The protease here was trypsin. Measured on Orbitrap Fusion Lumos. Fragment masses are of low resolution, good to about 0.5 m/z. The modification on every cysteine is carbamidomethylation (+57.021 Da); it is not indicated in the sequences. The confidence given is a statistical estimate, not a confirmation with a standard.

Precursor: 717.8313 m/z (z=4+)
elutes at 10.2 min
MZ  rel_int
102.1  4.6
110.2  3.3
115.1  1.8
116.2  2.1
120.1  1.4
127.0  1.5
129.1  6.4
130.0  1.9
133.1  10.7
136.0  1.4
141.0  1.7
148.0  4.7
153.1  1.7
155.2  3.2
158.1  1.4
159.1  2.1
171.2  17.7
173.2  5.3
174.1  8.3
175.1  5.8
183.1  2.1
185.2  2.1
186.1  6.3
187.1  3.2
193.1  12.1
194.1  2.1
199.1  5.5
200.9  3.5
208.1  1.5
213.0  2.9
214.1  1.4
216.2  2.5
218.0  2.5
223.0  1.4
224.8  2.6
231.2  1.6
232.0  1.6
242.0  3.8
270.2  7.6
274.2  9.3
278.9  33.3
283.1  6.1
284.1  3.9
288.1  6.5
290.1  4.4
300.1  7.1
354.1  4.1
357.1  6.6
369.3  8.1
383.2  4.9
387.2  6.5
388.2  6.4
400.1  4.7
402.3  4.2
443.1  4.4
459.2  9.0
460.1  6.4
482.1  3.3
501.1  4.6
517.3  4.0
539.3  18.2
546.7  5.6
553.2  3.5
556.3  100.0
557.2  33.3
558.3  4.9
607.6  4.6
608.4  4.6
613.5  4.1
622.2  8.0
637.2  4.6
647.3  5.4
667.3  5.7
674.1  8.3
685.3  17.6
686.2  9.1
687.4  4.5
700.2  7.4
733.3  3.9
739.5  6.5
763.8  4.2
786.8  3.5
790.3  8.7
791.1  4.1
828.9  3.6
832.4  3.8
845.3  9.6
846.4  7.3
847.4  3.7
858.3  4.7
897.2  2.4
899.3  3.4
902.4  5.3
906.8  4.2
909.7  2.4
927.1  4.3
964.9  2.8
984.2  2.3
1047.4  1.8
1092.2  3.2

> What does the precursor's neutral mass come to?
2867.296 Da, found by subtracting 1.00728 from the m/z and multiplying the difference by 4.

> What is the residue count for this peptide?
Residue count: 26.

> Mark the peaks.
mz,ion
274.2,y2
459.2,y4
556.3,y5
278.9,y5 2+
685.3,y6
845.3,y7
902.4,y8
790.3,y21 3+
171.2,b2
300.1,b3
539.3,y5-NH3
667.3,y6-H2O
557.2,y5 M+1
686.2,y6 M+1

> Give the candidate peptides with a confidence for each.
1. IGETVLSFHIHPGSDTCDGCEPGQVR (99%)